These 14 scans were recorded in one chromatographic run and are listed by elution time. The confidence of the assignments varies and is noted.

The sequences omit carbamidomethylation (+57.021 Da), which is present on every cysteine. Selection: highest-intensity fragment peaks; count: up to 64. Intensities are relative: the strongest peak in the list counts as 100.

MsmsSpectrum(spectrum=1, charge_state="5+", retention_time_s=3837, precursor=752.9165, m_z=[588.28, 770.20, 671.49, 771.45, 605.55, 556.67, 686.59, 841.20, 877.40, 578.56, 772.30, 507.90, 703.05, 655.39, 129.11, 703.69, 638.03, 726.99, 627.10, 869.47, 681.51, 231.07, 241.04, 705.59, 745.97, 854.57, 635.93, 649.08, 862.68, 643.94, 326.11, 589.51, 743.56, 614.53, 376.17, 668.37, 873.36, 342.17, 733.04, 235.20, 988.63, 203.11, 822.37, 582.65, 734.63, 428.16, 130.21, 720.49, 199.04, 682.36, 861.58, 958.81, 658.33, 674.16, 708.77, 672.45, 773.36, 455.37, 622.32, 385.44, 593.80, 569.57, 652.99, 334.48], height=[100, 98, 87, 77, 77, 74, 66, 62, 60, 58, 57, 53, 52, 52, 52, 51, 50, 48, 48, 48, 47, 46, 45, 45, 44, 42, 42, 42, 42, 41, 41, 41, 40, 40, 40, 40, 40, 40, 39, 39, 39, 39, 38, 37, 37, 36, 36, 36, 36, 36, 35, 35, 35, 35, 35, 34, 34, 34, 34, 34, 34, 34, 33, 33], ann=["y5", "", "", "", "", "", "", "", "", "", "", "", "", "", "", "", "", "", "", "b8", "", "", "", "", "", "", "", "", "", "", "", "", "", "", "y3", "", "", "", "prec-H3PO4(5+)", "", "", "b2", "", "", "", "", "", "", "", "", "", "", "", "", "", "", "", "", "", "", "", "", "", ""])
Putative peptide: SDNKPDIVEEETEENKEDDSNNDKEST(+79.97)PDNDK at M+1, doubtful, 30%; else SDNKPDIVEEETEENKEDDSNNDKES(+79.97)TPDNDK at M+1, doubtful, 20%; else SDNKPDIVEEETEENKEDDS(+79.97)NNDKESTPDNDK at M+1, doubtful, 10%
The site of the modification is ambiguous.

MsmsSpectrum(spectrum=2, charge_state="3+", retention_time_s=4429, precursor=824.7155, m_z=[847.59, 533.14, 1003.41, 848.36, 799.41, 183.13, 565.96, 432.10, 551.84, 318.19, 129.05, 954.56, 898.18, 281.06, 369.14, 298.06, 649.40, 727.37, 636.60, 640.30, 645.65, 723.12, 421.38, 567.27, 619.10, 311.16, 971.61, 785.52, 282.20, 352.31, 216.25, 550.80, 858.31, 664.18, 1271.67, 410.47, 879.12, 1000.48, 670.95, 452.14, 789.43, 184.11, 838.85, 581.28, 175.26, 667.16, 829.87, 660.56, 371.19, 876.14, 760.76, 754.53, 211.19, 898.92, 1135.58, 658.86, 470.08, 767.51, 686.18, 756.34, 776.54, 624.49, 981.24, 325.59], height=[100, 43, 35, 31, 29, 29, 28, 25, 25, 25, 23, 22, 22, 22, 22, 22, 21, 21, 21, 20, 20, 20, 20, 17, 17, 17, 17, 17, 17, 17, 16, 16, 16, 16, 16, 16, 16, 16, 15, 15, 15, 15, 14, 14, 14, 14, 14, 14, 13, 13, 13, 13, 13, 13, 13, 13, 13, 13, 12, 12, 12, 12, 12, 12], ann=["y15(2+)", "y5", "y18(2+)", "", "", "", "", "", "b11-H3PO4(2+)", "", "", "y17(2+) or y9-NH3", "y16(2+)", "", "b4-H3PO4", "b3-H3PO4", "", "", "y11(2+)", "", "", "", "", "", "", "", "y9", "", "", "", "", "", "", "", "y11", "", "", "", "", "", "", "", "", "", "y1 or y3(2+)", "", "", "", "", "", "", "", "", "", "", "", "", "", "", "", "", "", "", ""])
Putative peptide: S(+79.97)NNAPITPPNNHYLTSHPSSSR at M+1, fairly confident, 95%
Bond coverage: 6 of 21

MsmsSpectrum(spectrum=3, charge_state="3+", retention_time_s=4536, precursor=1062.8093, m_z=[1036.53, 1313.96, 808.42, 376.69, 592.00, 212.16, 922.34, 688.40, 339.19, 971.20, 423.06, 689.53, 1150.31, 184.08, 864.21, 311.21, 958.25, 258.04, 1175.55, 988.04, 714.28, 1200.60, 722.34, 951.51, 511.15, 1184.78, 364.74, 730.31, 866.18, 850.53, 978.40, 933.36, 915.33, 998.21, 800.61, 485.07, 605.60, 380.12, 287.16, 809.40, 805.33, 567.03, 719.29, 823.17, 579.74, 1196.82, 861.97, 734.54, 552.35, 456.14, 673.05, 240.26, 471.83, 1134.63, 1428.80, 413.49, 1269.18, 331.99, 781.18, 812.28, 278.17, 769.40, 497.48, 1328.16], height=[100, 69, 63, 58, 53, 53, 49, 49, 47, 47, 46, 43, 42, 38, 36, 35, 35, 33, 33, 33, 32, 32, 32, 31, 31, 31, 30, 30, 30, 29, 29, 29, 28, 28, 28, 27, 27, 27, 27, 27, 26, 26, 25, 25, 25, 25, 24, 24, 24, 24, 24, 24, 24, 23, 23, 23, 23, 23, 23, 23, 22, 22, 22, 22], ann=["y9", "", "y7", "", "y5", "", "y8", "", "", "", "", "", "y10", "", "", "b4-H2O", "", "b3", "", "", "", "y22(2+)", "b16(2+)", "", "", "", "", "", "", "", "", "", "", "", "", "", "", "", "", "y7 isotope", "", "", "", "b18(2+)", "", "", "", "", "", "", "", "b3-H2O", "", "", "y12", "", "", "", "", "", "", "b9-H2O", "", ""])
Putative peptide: LGSAVASNSGISSTPNNSNN(+0.98)YNNNTDSENSR, doubtful, 30%; else LGSAVASNSGISSTPNN(+0.98)SNNYNNNTDSENSR, doubtful, 20%; else LGSAVASNSGISSTPNNSN(+0.98)NYNNNTDSENSR, doubtful, 15%; else LGSAVASNSGISSTPN(+0.98)NSNNYNNNTDSENSR, doubtful, 10%

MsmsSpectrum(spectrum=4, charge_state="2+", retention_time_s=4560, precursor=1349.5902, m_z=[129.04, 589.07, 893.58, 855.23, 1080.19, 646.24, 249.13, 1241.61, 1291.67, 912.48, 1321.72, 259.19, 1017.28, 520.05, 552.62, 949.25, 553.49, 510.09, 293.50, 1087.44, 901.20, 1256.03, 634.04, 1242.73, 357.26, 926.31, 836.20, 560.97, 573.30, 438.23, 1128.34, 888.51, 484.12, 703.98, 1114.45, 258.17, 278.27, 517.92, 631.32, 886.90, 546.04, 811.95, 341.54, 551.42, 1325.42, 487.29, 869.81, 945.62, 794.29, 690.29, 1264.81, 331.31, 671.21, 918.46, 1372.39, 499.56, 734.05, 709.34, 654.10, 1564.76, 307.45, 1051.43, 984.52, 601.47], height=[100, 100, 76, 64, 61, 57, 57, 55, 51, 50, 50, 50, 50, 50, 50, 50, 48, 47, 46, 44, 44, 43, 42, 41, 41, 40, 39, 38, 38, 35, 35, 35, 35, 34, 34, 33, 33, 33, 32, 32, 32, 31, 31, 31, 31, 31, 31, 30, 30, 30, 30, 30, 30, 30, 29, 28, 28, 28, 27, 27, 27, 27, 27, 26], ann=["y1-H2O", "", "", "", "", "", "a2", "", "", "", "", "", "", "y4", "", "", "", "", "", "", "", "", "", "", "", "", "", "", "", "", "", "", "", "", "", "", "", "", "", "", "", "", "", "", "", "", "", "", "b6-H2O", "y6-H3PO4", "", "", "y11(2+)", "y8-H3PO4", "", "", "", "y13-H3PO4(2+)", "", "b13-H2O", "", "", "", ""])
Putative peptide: EFEYKDQDQSSPKVEVTS(+79.97)EDEK at M+1, leaning, 70%; else EFEYKDQDQSSPKVEVT(+79.97)SEDEK at M+1, doubtful, 15%
The site of the modification is ambiguous.

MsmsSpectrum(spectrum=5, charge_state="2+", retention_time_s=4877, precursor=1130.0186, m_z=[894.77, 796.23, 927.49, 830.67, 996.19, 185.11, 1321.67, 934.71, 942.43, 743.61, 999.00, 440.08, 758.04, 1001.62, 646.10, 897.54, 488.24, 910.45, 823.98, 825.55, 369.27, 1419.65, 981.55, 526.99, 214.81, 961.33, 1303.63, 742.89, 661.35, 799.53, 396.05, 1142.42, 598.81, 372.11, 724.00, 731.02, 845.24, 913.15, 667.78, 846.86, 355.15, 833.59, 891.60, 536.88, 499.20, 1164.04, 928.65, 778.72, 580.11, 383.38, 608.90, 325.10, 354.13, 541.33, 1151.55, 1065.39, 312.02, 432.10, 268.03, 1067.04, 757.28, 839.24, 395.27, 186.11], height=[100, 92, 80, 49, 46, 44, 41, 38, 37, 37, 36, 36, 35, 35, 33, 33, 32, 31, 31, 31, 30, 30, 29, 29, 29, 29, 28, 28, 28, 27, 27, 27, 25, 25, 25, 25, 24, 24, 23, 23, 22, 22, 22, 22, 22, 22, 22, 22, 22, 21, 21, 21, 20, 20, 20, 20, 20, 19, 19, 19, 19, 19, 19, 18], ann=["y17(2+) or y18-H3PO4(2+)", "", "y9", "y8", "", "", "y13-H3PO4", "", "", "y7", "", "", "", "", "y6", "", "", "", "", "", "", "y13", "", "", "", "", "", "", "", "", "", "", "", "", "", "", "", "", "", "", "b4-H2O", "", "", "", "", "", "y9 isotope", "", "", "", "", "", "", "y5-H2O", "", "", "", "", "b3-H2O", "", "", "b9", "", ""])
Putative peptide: TSPSPTGPNPNNS(+79.97)PSPSSPISR at M+1, fairly confident, 85%
Bond coverage: 5 of 21

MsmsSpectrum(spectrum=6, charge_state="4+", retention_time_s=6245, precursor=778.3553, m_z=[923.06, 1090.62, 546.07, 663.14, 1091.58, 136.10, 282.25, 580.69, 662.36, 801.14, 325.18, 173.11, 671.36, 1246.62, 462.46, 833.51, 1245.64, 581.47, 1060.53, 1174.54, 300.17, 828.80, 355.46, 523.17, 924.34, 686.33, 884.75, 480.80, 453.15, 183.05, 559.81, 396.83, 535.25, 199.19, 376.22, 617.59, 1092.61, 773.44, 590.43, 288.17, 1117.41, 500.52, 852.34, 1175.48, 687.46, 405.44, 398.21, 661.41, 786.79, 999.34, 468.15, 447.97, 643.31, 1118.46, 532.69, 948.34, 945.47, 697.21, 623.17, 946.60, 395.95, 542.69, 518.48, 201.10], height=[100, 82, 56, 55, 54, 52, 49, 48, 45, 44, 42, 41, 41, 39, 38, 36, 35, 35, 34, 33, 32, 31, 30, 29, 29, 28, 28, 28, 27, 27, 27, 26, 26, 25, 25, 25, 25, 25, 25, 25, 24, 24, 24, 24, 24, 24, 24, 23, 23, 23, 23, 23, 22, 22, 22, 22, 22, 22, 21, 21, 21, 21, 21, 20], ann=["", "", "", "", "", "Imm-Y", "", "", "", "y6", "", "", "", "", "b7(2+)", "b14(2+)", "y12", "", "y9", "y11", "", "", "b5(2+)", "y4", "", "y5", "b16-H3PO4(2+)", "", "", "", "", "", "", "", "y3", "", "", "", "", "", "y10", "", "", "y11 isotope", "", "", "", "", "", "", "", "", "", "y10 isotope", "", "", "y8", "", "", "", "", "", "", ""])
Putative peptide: RRS(+79.97)DNTLPASYPLNAEAGGN(+0.98)GSDYFSNR, leaning, 80%

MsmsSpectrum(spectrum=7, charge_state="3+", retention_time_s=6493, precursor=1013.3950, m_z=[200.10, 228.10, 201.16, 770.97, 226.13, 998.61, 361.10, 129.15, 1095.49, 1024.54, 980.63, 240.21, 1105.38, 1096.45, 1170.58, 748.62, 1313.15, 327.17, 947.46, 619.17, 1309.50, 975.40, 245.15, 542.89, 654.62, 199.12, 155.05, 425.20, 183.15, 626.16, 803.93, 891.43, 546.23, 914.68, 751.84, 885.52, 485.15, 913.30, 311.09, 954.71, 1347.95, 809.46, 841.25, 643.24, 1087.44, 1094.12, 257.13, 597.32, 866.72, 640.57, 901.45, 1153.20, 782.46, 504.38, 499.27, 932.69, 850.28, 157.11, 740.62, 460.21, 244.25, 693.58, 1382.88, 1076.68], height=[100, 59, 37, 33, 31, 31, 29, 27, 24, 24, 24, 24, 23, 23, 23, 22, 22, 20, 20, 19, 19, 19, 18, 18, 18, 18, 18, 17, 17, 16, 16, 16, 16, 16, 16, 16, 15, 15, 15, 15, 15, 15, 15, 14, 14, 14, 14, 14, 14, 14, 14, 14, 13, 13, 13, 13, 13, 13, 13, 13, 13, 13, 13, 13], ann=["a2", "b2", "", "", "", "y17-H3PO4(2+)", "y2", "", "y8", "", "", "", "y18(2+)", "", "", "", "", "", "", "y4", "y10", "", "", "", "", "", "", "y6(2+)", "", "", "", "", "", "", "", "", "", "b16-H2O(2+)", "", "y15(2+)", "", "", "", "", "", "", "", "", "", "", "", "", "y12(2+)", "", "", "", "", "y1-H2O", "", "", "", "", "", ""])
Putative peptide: NLIEDEDDGESEKSS(+79.97)DVDMDDEEWR at M+1, tentative, 40%; else NLIEDEDDGESEKS(+79.97)SDVDMDDEEWR at M+1, doubtful, 30%; else NLIEDEDDGES(+79.97)EKSSDVDMDDEEWR at M+1, doubtful, 20%
The site of the modification is ambiguous.

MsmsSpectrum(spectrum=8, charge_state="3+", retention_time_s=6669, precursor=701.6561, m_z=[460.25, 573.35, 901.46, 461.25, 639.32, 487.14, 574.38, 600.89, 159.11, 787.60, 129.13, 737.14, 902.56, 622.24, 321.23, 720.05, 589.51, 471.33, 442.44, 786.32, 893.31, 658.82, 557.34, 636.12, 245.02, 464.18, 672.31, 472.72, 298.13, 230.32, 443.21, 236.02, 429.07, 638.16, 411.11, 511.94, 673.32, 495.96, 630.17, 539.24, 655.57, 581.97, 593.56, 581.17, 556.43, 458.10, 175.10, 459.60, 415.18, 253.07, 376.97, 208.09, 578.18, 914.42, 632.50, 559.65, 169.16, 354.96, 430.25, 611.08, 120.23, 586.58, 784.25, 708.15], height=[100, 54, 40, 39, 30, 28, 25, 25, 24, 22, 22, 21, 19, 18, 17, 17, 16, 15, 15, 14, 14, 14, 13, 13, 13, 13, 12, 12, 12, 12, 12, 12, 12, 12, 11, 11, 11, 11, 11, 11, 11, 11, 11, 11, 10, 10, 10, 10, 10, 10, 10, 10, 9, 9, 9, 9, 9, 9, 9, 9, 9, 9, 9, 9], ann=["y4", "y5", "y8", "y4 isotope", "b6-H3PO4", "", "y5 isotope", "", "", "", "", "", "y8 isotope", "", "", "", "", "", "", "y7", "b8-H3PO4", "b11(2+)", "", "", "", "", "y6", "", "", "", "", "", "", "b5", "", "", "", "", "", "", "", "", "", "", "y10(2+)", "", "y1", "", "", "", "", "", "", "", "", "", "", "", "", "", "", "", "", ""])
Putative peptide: KNS(+79.97)NNVS(+79.97)SPLDNVIPTSR at M+1, leaning, 70%; else KNS(+79.97)NNVSS(+79.97)PLDNVIPTSR at M+1, doubtful, 25%
The site of the modification is ambiguous.

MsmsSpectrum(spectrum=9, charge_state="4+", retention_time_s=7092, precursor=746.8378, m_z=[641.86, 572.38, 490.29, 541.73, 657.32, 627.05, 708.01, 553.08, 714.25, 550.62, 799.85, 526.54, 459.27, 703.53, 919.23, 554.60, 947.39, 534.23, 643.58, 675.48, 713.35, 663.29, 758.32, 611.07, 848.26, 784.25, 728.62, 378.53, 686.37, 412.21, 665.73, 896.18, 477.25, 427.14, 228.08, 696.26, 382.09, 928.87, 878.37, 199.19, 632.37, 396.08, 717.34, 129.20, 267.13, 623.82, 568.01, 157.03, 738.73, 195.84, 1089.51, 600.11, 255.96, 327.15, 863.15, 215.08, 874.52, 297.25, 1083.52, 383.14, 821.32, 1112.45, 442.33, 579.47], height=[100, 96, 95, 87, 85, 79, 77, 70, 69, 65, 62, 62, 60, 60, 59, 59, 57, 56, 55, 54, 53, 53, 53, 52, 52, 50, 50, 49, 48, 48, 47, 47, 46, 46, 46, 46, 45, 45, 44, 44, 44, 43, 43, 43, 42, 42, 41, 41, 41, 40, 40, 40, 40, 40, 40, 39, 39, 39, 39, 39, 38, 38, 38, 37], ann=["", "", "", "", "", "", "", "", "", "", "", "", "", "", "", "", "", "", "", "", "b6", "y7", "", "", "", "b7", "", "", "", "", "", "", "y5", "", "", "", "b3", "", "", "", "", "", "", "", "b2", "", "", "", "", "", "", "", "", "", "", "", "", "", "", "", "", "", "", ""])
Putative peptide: HEDLFAAS(+79.97)GNDEKLPWEVSDGEVSSGK at M+1, tentative, 55%; else HEDLFAASGNDEKLPWEVS(+79.97)DGEVSSGK at M+1, doubtful, 25%
The site of the modification is ambiguous.

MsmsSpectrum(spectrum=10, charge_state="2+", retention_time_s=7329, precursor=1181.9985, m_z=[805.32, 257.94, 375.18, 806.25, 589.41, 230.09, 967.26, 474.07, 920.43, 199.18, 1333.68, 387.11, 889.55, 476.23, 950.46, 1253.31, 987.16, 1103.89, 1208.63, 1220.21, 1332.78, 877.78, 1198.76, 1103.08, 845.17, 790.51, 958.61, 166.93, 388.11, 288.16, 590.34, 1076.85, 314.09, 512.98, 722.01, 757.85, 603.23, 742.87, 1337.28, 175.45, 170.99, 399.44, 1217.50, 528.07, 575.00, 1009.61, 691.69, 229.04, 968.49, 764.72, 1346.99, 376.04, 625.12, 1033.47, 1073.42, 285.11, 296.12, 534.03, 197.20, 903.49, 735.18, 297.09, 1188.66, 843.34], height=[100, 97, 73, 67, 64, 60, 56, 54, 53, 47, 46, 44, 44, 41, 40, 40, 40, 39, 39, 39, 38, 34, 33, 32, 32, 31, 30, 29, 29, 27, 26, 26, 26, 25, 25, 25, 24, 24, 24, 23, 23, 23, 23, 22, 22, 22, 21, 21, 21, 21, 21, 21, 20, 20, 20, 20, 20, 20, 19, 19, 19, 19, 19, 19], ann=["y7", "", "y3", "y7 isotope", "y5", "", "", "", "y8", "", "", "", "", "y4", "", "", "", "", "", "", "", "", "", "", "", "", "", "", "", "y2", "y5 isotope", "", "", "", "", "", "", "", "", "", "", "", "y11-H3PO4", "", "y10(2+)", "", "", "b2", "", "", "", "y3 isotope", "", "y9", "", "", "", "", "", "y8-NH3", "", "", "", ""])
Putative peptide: IDTPCESEDS(+79.97)DLDTDLTSIR at M+1, leaning, 65%; else IDT(+79.97)PCESEDSDLDTDLTSIR at M+1, doubtful, 25%; else IDTPCES(+79.97)EDSDLDTDLTSIR at M+1, doubtful, 10%
The site of the modification is ambiguous.

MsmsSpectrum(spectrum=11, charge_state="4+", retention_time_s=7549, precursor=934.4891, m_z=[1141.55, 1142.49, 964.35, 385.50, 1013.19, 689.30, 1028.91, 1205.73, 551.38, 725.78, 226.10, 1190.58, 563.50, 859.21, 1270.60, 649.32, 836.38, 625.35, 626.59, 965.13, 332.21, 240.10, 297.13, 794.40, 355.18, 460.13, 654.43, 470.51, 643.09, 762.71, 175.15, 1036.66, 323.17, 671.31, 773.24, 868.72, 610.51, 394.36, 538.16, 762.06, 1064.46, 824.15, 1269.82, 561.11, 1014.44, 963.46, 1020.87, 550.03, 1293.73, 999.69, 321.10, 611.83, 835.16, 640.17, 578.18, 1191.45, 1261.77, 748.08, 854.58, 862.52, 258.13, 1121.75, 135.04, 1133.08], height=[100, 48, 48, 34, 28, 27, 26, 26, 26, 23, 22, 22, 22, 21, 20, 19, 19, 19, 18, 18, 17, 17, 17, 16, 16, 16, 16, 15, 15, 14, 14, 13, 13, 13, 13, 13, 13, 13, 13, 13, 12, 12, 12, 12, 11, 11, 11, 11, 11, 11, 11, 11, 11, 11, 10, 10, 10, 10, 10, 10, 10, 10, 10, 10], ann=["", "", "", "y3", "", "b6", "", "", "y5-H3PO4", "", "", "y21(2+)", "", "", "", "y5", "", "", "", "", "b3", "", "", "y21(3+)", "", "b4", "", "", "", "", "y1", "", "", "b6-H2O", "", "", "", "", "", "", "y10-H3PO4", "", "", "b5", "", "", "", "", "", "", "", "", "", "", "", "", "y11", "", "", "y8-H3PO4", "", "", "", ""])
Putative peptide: M(+15.99)ALQTQPAQLQEPQEPLSTLRPVSN(+0.98)PTIPS(+79.97)PLR, tentative, 60%; else M(+15.99)ALQTQPAQLQEPQEPLSTLRPVSNPTIPS(+79.97)PLR at M+1, doubtful, 25%
Deamidation and a 13C precursor both add about 1 Da.

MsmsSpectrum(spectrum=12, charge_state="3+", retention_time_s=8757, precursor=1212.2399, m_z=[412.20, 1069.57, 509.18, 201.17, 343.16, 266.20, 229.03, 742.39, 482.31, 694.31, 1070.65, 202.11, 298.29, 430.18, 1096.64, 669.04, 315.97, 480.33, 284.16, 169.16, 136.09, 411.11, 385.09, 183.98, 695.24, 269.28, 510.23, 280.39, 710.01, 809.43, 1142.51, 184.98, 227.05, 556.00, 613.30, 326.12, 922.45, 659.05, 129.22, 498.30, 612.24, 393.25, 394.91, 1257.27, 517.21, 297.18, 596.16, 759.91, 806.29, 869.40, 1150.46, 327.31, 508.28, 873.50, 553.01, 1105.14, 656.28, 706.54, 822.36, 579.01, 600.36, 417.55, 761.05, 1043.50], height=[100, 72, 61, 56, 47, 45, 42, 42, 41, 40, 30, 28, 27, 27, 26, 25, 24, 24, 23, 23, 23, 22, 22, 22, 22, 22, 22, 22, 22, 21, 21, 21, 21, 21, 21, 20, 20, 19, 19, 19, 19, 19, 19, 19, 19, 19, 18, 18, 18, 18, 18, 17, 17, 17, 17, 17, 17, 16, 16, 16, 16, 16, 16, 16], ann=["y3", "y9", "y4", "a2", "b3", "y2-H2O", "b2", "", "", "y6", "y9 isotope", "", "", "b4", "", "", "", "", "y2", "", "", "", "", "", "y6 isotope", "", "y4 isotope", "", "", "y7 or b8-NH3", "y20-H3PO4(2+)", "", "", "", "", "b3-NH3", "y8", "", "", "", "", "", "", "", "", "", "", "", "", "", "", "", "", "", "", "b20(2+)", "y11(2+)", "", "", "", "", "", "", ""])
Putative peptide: DLNSLPSVTDLPEM(+15.99)DSTT(+79.97)PVNEIFLDGQPQHK at M+1, tentative, 60%; else DLNSLPSVTDLPEM(+15.99)DST(+79.97)TPVNEIFLDGQPQHK at M+1, doubtful, 15%; else DLNSLPSVTDLPEM(+15.99)DS(+79.97)TTPVNEIFLDGQPQHK at M+1, doubtful, 10%
The site of the modification is ambiguous.

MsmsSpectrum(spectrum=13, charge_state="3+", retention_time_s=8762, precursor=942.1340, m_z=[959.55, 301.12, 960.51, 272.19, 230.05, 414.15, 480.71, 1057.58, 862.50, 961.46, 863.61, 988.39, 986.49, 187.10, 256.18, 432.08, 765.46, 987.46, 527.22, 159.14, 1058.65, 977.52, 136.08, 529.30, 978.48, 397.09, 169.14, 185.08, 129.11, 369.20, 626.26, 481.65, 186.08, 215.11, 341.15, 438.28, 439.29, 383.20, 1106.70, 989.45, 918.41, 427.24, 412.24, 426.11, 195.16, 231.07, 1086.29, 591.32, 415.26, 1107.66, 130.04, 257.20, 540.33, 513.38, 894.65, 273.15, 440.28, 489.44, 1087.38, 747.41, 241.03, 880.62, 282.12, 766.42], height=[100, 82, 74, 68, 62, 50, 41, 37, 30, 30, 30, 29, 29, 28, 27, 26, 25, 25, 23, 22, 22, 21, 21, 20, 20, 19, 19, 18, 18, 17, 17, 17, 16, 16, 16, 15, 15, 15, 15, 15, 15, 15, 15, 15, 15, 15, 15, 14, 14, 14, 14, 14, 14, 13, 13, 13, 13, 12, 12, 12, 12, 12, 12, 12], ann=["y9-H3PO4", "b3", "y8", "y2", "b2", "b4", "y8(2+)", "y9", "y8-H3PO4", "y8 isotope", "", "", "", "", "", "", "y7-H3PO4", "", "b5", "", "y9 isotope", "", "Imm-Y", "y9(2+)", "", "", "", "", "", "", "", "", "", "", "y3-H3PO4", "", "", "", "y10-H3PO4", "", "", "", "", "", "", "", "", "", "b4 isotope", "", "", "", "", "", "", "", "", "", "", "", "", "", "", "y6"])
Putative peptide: DNAIIVTTNSAN(+0.98)GGYQFPPPTLIS(+79.97)PR, tentative, 60%; else DNAIIVTTN(+0.98)SANGGYQFPPPTLIS(+79.97)PR, doubtful, 20%; else DNAIIVTTNSANGGYQFPPPTLIS(+79.97)PR at M+1, doubtful, 10%
Deamidation and a 13C precursor both add about 1 Da.

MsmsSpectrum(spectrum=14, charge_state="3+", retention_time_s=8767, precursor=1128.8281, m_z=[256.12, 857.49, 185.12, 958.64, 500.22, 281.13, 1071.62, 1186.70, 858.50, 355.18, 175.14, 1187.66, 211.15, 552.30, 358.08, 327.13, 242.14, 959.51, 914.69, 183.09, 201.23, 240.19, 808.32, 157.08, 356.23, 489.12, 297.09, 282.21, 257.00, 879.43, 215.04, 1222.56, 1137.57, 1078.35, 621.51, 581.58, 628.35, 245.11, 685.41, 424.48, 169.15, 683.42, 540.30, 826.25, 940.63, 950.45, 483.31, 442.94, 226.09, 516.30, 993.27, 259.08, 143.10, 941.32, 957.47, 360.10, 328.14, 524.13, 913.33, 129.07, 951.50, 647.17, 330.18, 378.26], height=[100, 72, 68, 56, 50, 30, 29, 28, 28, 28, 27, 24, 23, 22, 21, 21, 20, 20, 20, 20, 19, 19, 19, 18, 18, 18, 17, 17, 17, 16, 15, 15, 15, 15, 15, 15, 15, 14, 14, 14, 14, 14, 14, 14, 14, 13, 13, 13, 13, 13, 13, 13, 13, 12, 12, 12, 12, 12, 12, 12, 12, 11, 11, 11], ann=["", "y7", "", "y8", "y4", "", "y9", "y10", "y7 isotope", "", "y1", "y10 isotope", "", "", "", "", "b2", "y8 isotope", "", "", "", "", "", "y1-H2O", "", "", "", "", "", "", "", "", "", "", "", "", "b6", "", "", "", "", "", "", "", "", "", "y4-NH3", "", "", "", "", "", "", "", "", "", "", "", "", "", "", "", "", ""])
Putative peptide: LQNSANNNS(+79.97)DDEDVDDEELDITPLFPIDR at M+1, tentative, 60%; else LQNS(+79.97)ANNNSDDEDVDDEELDITPLFPIDR at M+1, doubtful, 20%; else LQNSANNN(+0.98)S(+79.97)DDEDVDDEELDITPLFPIDR, doubtful, 5%

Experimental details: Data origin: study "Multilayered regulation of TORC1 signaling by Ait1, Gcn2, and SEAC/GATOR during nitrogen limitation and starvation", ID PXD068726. Sample organism: Saccharomyces cerevisiae. The enzyme used for digestion was trypsin. Source instrument: Orbitrap Fusion Lumos. Fragment masses are of low resolution, good to about 0.5 m/z.